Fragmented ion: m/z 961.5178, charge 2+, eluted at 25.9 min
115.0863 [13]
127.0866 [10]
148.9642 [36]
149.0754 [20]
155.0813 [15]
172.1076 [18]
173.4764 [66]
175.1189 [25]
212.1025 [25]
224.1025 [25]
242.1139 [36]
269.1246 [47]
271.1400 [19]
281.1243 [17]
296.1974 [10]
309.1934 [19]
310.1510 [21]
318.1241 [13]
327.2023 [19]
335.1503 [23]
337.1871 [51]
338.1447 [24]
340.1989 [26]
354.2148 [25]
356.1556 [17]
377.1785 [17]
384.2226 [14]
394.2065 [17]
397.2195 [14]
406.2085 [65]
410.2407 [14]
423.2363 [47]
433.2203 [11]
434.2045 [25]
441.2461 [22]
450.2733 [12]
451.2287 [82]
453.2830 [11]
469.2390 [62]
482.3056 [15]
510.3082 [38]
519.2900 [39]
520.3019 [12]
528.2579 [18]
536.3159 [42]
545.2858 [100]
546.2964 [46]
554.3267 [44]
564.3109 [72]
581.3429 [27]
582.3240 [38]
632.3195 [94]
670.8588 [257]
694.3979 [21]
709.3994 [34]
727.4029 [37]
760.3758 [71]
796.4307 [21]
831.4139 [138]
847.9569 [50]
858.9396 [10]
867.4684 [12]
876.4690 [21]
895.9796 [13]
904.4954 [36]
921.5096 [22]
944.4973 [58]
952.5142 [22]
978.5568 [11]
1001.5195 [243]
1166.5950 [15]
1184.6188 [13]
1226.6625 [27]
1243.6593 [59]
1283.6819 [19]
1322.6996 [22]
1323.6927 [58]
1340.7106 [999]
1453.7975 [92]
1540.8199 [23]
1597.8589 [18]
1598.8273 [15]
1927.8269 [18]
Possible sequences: {"LGGPGSLPK[GG]GLAQSPLC[Carbamidomethyl]R": "99%"}
Modified residues: a diglycine remnant of ubiquitin on K9 and carbamidomethylation on C17; Monoisotopic mass: 1921.0204 Da; Mass error: +0.4 ppm; Share of listed intensity explained: 76%; Bond coverage: 15 of 17; Protein match: Leucine-rich repeat-containing protein 58 (Lrrc58, Q3UGP9); Observed mass: 1921.021 Da
Assignments: 127.0866: int. GP-CO | 155.0813: int. GP | 175.1189: y1 | 212.1025: int. GGP | 224.1025: int. PGS-H2O | 242.1139: int. PGS | 269.1246: int. GGPG | 318.1241: y2-NH3 | 335.1503: y2 | 340.1989: int. PK[GG] | 397.2195: int. PK[GG]G | 441.2461: a6 | 451.2287: b6-H2O | 453.2830: int. LPK[GG] | 469.2390: b6 | 528.2579: y4-NH3 | 545.2858: y4 | 554.3267: a7 | 564.3109: b7-H2O | 581.3429: int. PK[GG]GLA | 582.3240: b7 | 632.3195: y5 | 670.8588: y11++ | 709.3994: int. PK[GG]GLAQ | 727.4029: y12++ | 760.3758: y6 | 831.4139: y7 | 847.9569: y15++ | 867.4684: y16-H2O++ | 876.4690: y16++ | 895.9796: y17-H2O++ | 904.4954: b9-NH3 | 921.5096: b9 | 944.4973: y8 | 952.5142: precursor-H2O++ | 1001.5195: y9 | 1243.6593: y10 | 1322.6996: y11-H2O | 1323.6927: y11-NH3 | 1340.7106: y11 | 1453.7975: y12 | 1540.8199: y13 | 1597.8589: y14

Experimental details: Sample from Mus musculus. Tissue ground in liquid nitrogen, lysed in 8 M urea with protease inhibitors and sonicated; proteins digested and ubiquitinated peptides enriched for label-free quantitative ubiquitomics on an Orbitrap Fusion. Digestion protease: trypsin. Precursors were fragmented using HCD; instrument: Orbitrap Fusion.